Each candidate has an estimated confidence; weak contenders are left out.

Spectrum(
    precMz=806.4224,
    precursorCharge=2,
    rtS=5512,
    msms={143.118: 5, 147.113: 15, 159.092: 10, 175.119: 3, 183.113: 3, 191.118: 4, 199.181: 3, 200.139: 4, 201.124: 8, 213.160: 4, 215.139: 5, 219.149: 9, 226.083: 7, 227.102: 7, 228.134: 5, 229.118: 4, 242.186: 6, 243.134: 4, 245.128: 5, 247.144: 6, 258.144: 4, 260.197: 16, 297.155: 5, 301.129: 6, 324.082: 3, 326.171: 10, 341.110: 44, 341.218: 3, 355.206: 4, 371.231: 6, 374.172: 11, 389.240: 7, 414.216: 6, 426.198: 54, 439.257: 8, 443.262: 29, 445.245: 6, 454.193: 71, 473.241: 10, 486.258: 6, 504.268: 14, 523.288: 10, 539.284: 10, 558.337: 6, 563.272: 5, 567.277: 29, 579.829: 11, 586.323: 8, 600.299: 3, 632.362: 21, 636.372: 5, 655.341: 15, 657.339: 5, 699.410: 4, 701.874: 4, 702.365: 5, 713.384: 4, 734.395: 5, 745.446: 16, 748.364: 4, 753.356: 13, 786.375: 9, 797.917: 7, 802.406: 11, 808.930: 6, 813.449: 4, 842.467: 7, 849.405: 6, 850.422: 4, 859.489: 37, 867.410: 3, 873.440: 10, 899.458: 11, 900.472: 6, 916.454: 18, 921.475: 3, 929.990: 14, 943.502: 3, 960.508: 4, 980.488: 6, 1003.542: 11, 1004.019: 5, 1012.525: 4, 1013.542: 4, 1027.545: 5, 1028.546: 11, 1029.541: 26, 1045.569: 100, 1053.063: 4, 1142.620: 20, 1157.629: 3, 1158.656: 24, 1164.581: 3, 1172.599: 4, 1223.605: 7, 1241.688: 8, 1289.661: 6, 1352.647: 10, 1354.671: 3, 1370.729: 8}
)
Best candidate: [Gln->pyro-Glu]-QNDLIWNIKDELK, 99%
Theoretical neutral mass: 1610.8304 Da
Error: -0.1 ppm
Explained intensity: 59%
Protein match: Poly [ADP-ribose] polymerase 1 (PARP1, P09874)
Neutral mass: 1610.830 Da
Residues the ladder does not order: Q1-N2
Identified fragments:
* 147.11 = y1+
* 260.20 = y2+
* 389.24 = y3+
* 504.27 = y4+
* 632.36 = y5+
* 745.45 = y6+
* 859.49 = y7+
* 1045.57 = y8+
* 523.29 = y8++
* 1158.66 = y9+
* 579.83 = y9++
* 636.37 = y10++
* 226.08 = b2+
* 341.11 = b3+
* 454.19 = b4+
* 567.28 = b5+
* 753.36 = b6+
* 980.49 = b8+
* 1223.61 = b10+
* 1352.65 = b11+
* 242.19 = y2-H2O+
* 371.23 = y3-H2O+
* 486.26 = y4-H2O+
* 842.47 = y7-NH3+
* 1028.55 = y8-NH3+
* 324.08 = b3-NH3+
* 426.20 = a4+
* 539.28 = a5+
* 797.92 = parent-NH3++
* 200.14 = int NI-CO
* 201.12 = int DL-CO
* 215.14 = int EL-CO
* 228.13 = int NI
* 229.12 = int DL
* 243.13 = int EL
* 301.13 = int WN
* 414.22 = int IWN
* 159.09 = immonium W

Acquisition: Source organism: Homo sapiens. Peptides were fragmented with HCD.